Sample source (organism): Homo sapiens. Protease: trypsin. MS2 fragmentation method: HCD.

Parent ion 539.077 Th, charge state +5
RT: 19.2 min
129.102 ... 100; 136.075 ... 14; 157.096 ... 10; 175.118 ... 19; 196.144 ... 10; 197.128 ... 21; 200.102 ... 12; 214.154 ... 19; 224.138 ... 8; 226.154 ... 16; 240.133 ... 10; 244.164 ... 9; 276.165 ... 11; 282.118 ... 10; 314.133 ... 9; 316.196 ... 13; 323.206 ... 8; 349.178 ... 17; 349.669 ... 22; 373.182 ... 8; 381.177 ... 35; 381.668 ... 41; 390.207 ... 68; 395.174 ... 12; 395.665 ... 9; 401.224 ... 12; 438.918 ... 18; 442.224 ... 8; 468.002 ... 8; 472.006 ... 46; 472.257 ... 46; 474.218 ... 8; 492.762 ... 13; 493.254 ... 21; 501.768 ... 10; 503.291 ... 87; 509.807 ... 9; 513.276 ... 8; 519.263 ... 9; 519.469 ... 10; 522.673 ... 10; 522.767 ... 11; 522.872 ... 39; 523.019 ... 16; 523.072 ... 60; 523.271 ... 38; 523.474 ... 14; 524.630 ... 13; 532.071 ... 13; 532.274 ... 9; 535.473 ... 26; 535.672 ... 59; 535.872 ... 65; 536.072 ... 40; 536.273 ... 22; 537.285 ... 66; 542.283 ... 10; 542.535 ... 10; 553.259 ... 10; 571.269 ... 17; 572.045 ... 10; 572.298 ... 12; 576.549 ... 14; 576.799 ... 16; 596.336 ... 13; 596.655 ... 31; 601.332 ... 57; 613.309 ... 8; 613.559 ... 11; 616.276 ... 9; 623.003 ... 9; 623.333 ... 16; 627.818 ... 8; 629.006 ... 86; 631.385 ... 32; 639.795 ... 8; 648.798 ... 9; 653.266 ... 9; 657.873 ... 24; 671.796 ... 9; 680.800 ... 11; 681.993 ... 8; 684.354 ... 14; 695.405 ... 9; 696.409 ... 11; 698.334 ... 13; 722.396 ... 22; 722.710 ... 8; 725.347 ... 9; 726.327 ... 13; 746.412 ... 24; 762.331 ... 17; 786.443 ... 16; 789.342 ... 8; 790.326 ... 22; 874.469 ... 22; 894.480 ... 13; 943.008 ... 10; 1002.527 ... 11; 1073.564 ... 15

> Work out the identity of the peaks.
y1 +R 175.118, y2 +T 276.165, y3 +N 390.207, y4 +L 503.291, y5 +K 631.385, y5^2 316.196, y6 +D 746.412, y7 +Q 874.469, y8 +Q 1002.527, y8^2 501.768, y9 +A 1073.564, y9^2 537.285, y10^2 +K 601.332, y10^3 401.224, y11^2 +I 657.873, y11^3 438.918, y12^2 +E 722.396, y13^2 +K 786.443, y13^3 524.630, y15^2 +SE 894.480, y15^3 596.655, y16^2 +P 943.008, y16^3 629.006, y19^3 +SGH 722.710, y3-NH3 373.182, y8-H2O^2 492.762, y8-NH3^2 493.254, b2-H2O 224.138, b6-NH3 653.266, b7-H2O 789.342, b7-NH3 790.326, b7-H2O^2 395.174, b7-NH3^2 395.665, b11-NH3^2 616.276, b12-NH3^2 680.800, a2 214.154, precursor-H2O^5 535.473, precursor-NH3^5 535.672, AQ internal 200.102, HSG internal 282.118, PSE internal 314.133, PSEK internal 442.224, SEKE internal 474.218, PSEKE internal 571.269, PSEKEI internal 684.354, precursor-NH3^5+i 535.872, precursor-NH3^5+2i 536.072, precursor-NH3^5+3i 536.273

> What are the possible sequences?
QLM[+15.9949]HSGHPSEKEIKAQQDKLNTR (prob. 99%)

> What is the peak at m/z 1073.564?
Peak at m/z 1073.564, assigned y9: the last 9 residues (AQQDKLNTR), charge 1+.

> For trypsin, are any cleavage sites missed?
Count: 3. Location: after K11, K14 and K19.

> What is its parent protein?
Spectrin beta chain, non-erythrocytic 1 (SPTBN1, Q01082), residues 914 to 936.